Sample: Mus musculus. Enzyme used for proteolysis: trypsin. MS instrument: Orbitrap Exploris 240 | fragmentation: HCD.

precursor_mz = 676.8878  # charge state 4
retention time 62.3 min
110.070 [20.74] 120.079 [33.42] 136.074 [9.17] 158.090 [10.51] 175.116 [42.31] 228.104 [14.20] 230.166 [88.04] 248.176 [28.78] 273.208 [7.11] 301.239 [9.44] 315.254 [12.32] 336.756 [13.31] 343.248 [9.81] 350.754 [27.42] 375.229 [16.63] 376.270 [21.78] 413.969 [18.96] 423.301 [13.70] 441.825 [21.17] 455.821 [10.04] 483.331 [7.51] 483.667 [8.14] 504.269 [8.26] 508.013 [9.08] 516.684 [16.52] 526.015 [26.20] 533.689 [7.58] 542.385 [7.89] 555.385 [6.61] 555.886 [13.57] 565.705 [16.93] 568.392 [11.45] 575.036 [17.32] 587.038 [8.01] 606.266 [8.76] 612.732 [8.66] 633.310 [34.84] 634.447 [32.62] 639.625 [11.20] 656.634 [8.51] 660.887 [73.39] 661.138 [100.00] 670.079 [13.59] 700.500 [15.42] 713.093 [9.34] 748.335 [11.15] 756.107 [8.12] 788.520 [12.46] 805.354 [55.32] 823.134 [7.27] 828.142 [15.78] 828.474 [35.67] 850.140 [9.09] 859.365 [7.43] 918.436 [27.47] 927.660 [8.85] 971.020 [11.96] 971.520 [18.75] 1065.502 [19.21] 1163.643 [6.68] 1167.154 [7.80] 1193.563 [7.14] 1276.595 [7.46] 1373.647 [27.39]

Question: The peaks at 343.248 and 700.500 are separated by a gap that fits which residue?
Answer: The gap is 357.252, which matches lysine (K) with a TMT 6/10/11-plex tag, residue mass 357.258.

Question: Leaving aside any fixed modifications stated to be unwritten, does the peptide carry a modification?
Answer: The answer is yes: a TMT 6/10/11-plex tag on the N-terminus, a TMT 6/10/11-plex tag on K2, a TMT 6/10/11-plex tag on K5 and oxidation on M7.

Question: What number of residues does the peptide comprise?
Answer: Its length is 17 residues.

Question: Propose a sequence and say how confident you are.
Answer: (+229.16)-LK(+229.16)PIK(+229.16)PM(+15.99)QFLGDEETVR [98%]

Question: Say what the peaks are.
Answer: 175.116 -> y1, 375.229 -> y3, 504.269 -> y4, 633.310 -> y5, 748.335 -> y6, 805.354 -> y7, 918.436 -> y8, 1065.502 -> y9, 1193.563 -> y10, 343.248 -> b1, 700.500 -> b2, 350.754 -> b2 2+, 455.821 -> b4 2+, 634.447 -> b5 2+, 423.301 -> b5 3+, 158.090 -> y1-NH3, 1276.595 -> y11-CH4SO, 1373.647 -> y12-CH4SO, 315.254 -> a1, 660.887 -> prec-CH4SO 4+, 568.392 -> internal-K(+229.16)PI, 120.079 -> Imm-F, 230.166 -> cleaved tag, 661.138 -> prec-CH4SO 4+ iso1